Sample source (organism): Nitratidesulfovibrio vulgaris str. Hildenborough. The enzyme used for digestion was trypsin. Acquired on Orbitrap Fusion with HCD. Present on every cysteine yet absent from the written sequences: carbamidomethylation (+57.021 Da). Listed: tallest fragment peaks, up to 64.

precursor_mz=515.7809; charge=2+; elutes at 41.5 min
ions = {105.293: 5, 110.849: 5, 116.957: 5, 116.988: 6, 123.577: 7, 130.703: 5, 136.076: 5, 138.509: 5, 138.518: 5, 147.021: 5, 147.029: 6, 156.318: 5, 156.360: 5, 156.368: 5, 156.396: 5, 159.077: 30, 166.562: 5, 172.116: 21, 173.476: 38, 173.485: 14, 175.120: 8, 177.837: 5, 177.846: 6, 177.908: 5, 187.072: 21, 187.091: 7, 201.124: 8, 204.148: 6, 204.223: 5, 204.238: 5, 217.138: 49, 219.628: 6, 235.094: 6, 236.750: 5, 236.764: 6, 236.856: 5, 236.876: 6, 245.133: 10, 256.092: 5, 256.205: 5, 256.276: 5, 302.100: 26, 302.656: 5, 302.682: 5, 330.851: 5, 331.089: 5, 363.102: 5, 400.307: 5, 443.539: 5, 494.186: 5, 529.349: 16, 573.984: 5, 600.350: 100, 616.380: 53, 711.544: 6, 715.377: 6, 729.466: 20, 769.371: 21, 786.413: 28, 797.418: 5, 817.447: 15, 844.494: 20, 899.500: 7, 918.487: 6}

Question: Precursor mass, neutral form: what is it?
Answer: Result 1029.547 Da; calc: (m/z − 1.00728) × 2.

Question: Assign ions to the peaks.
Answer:
175.120	y1
529.349	y4
616.380	y5
729.466	y6
844.494	y7
187.072	b2
302.100	b3
159.077	a2

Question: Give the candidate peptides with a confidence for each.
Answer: DADISLIQR, near certain
Probable co-eluting peptide: MLADPQLSR (2+, m/z 515.77): b2 245.133, y5 600.350, y6 715.377, y7 786.413, y8 899.500